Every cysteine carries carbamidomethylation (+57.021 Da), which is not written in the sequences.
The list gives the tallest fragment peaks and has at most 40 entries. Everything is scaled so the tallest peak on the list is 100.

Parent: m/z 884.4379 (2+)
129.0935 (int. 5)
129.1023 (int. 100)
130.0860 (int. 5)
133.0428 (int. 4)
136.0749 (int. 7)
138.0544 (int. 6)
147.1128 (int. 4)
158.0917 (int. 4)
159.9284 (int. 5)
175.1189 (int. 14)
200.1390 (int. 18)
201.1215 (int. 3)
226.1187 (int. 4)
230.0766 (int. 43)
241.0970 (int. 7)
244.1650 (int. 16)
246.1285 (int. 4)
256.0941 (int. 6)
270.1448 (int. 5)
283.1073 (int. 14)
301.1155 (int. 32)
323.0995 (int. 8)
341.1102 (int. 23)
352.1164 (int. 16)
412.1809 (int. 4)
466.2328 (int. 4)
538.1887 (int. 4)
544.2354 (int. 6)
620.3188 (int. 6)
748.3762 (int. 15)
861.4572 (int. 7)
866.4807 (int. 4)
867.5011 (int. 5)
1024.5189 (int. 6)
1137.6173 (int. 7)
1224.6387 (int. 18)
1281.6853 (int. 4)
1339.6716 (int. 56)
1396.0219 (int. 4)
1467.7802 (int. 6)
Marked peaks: y1+ +R at 175.12, y5+ at 620.32, y6+ +Q at 748.38, y7+ +L at 861.46, y8+ +Y at 1024.52, y9+ +L at 1137.62, y10+ +S at 1224.64, y11+ +N[+0.9840] at 1339.67, y12+ +K at 1467.78, b2+ +DN at 230.08, b3+ +A at 301.12, b5+ +KN[+0.9840] at 544.24, y1-NH3+ at 158.09, b3-H2O+ at 283.11, b4-NH3+ at 412.18, AK internal at 200.14, SL internal at 201.12, immonium Y at 136.07
Sequences that fit:
1. DNAKN[+0.9840]SLYLQMNSLR: 99%
Precursor mass error: -0.5 ppm
Matched intensity: 52%
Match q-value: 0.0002
Observed mass: 1766.861 Da
Residues whose order the peaks leave open: D1-N2, M11-L14

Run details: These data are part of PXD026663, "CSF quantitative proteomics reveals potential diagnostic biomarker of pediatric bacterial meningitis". Source organism: Homo sapiens. The sample was digested using trypsin. The spectra were recorded on Q Exactive. The software merged each recognised isotope cluster into one peak at charge 1.